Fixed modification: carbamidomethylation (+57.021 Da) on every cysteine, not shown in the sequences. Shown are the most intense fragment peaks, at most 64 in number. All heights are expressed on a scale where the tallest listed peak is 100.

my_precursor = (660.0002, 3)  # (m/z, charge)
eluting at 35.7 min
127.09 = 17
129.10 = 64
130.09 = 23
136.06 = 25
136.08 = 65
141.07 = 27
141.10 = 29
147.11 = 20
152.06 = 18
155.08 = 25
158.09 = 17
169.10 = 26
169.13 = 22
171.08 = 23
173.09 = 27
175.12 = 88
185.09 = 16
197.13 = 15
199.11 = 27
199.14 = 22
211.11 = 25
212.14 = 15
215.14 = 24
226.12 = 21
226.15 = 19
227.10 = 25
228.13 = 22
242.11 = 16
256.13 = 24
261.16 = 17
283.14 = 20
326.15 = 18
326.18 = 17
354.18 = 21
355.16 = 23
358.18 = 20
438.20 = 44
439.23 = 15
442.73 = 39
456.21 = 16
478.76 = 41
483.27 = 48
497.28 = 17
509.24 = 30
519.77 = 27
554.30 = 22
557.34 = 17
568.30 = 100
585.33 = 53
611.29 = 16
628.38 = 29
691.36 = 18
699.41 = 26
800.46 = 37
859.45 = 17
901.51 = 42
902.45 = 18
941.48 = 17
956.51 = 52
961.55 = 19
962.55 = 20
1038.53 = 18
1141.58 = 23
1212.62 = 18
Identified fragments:
- 141.07: b2
- 158.09: y1-NH3
- 175.12: y1
- 212.14: a3
- 226.12: int PAG
- 283.14: int PAGG
- 354.18: int PAGGA
- 355.16: b4
- 438.20: b5-H2O
- 456.21: b5
- 478.76: y10 2+
- 483.27: y5
- 509.24: b6-H2O
- 554.30: y6
- 691.36: y7
- 859.45: y9
- 956.51: y10
- 1141.58: y13
- 1212.62: y14
Call: [+26.0157]-GGVDTAAAPAGGAPPAHAPGPGR (probable)
Precursor mass error: -1.5 ppm | Intensity explained: 32% | Bond coverage: 11 of 22 | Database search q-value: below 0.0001 | Protein: EKC/KEOPS complex subunit LAGE3 (LAGE3, Q14657) | Residues whose order the peaks leave open: G1-G2, V3-D4, A6-P9, G11-A13, P15-A16, P19-G22

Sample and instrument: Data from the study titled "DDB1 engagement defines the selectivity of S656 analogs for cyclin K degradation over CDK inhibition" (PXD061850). organism=Homo sapiens. Sample details: strain: OCI-AML5; material: cells. Protease for the digest: trypsin. Acquired on Q Exactive HF with HCD.